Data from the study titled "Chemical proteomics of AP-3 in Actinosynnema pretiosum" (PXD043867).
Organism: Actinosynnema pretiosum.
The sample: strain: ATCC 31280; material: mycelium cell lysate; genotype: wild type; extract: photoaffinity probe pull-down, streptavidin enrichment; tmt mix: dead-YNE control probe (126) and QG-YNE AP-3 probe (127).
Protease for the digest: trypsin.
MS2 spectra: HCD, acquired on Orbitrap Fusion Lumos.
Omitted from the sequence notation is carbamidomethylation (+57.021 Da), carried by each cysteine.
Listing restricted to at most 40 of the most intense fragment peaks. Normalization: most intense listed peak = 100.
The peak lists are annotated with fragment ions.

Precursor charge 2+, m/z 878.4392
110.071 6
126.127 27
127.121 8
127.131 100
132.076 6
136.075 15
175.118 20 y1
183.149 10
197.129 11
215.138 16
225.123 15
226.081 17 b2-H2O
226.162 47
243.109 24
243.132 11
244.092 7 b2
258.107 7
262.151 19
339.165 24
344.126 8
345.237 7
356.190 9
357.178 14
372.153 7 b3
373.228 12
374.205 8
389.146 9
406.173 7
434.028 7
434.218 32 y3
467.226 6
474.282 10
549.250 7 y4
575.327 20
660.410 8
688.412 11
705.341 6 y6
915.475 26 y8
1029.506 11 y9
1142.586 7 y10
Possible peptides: {"NEQELLNPIGVN[Deamidated]CVR": "99%"}
Mods: deamidation on N12; Calculated monoisotopic mass: 1754.8621 Da; Mass error: +1.0 ppm; Matched intensity: 23%; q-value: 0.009; From protein: Phage tail sheath family protein (KCV87_28505, A0AA45R390); Location: 367-381; Neutral mass: 1754.864 Da; Residues whose order the peaks leave open: N1-E2, E4-L5, P8-I9, G10-V11, C13-V14